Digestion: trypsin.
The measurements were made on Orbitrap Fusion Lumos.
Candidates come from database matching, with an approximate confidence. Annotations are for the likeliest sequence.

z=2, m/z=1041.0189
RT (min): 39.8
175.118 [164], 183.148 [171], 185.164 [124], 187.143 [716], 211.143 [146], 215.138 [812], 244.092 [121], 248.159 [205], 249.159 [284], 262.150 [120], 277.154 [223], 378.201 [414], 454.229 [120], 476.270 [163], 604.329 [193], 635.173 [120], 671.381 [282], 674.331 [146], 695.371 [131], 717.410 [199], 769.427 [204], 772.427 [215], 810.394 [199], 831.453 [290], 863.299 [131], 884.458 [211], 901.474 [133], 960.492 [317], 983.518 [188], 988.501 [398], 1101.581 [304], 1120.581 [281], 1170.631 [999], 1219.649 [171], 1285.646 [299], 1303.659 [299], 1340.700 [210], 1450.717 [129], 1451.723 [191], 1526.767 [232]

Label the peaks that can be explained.
y2 +TK 248.159 | y4 +DL 476.270 | y5 +Q 604.329 | y6 +L 717.410 | y7 +N 831.453 | y8 +E 960.492 | y10 +PI 1170.631 | b2 +TI 215.138 | b3 +Y 378.201 | y12-CH4SO 1340.700 | y14-CH4SO 1526.767 | a2 187.143 | PI-CO internal 183.148 | PI internal 211.143 | EN internal 244.092 | IY-CO internal 249.159 | IY internal 277.154 | PIEN internal 454.229 | PIENLQ internal 695.371

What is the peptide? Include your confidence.
TIYLGESM[Oxidation]PIENLQDLTK (prob. 0.99)

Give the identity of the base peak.
m/z 1170.631 is due to y10, that is, the last 10 residues (PIENLQDLTK), charge 1+.